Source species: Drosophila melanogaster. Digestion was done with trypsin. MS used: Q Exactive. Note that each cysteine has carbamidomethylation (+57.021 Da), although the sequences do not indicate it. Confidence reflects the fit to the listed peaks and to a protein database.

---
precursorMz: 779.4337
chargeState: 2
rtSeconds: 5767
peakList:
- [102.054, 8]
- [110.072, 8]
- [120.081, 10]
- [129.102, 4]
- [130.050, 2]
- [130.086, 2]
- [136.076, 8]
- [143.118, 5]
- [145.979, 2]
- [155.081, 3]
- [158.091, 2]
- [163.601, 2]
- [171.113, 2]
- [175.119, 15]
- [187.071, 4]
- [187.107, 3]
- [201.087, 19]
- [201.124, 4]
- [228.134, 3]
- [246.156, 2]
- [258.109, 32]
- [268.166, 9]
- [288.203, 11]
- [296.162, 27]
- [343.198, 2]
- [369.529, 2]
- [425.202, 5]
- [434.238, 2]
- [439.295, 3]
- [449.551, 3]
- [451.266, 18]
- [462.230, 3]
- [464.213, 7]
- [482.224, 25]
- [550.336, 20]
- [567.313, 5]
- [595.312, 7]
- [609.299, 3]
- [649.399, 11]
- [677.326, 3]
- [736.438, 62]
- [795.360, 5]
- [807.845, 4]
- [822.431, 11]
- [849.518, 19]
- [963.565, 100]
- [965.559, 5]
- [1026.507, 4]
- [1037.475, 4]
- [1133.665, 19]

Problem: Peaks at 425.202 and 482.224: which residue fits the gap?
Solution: The gap is 57.022, which matches glycine (G), residue mass 57.021.

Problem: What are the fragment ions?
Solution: {"y1 +R": 175.119, "y2 +L": 288.203, "y3 +Y": 451.266, "y4 +V": 550.336, "y5 +V": 649.399, "y6 +S": 736.438, "y7 +I": 849.518, "y8 +N": 963.565, "y10 +GI": 1133.665, "b3 +(-17.03)-QLA": 296.162, "b4 +E": 425.202, "b5 +G": 482.224, "b6 +I": 595.312, "b8 +NI": 822.431, "y1-NH3": 158.091, "y3-NH3": 434.238, "b5-H2O": 464.213, "a3": 268.166, "a6": 567.313, "int GI-CO": 143.118, "int GI": 171.113, "int EG": 187.071, "int SV": 187.107, "int AE": 201.087, "int IS": 201.124, "int IN": 228.134, "int AEG": 258.109, "E immonium": 102.054, "Y immonium": 136.076}

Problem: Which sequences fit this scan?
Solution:
1) (-17.03)-QLAEGINISVVYLR (0.99)

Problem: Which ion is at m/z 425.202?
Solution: m/z 425.202 represents b4, namely the first 4 residues (QLAE), charge 1+.

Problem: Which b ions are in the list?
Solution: b3, b4, b5, b6 and b8.